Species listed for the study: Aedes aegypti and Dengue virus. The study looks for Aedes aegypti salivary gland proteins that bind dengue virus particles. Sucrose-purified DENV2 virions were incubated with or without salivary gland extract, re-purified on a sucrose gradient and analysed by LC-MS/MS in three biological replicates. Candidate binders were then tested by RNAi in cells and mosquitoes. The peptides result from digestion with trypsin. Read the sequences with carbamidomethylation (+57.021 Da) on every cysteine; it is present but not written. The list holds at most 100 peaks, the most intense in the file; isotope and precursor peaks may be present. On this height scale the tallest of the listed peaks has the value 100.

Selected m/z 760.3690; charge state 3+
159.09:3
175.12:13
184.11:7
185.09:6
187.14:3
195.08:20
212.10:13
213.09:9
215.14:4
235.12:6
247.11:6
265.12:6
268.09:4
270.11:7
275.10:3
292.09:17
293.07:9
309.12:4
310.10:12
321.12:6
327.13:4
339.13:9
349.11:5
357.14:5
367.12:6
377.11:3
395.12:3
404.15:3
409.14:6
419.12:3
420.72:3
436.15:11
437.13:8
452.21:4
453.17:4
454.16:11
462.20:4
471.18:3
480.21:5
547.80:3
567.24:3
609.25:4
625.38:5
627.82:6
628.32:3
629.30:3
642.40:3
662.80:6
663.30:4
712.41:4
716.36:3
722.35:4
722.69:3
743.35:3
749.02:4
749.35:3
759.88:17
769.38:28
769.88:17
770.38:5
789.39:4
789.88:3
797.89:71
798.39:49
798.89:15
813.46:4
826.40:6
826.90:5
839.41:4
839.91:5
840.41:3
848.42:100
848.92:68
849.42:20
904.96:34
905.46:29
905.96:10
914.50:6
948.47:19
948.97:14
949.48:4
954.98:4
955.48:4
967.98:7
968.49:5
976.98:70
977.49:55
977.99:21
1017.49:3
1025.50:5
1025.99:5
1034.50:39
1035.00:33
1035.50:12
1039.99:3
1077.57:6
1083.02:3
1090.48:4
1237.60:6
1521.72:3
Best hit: NPDGSITGPWCYTTSPTLRR
Reliability: near certain, 99%
Molecular formula: C98H151N29O32S
Calculated mass: 2278.0801 Da
Intensity explained: 83%
Bond coverage: 12 of 19
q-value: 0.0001
Protein: Prothrombin (F2, P00735)
Location: 160-179
Taxon: Bos taurus
Neutral mass: 2278.085 Da
Interpreted peaks: 848.42 is y14 2+ | 797.89 is y13 2+ | 976.98 is y17 2+ | 848.92 is y14 2+ isotope | 977.49 is y17 2+ isotope | 798.39 is y13 2+ isotope | 1034.50 is y18 2+ | 904.96 is y15 2+ | 1035.00 is y18 2+ isotope | 905.46 is y15 2+ isotope | 769.38 is y12 2+ | 977.99 is y17 2+ 2nd isotope | 849.42 is y14 2+ 2nd isotope | 195.08 is b2-NH3 | 948.47 is y16 2+ | 769.88 is y12 2+ isotope | 798.89 is y13 2+ 2nd isotope | 948.97 is y16 2+ isotope | 175.12 is y1 | 212.10 is b2 | 310.10 is b3-NH3 | 1035.50 is y18 2+ 2nd isotope | 454.16 is b5-NH3 | 905.96 is y15 2+ 2nd isotope | 213.09 is internal-PD | 270.11 is internal-PDG | 184.11 is a2 | 967.98 is y17-H2O 2+ | 367.12 is b4-NH3 | 265.12 is internal-YT | 247.11 is internal-YT-H2O | 914.50 is y8-NH3 | 1077.57 is y9-NH3 | 185.09 is internal-SP | 627.82 is y10 2+ | 1237.60 is y10-NH3 | 1025.50 is y18-H2O 2+ | 625.38 is y5-NH3 | 839.91 is y14-NH3 2+ | 357.14 is internal-PDGS | 968.49 is y17-H2O 2+ isotope | 1025.99 is y18-H2O 2+ isotope | 722.35 is y19 3+ | 453.17 is b5-H2O | 309.12 is b3-H2O | 949.48 is y16 2+ 2nd isotope | 215.14 is internal-IT | 712.41 is y6-NH3 | 839.41 is y14-H2O 2+ | 813.46 is y7-NH3 | 327.13 is b3 | 722.69 is y19 3+ isotope | 471.18 is b5 | 1083.02 is y19 2+ | 840.41 is y14-NH3 2+ isotope | 547.80 is y9 2+ | 159.09 is W immonium | 187.14 is internal-IT-CO | 567.24 is b6-NH3 | 628.32 is y10 2+ isotope | 642.40 is y5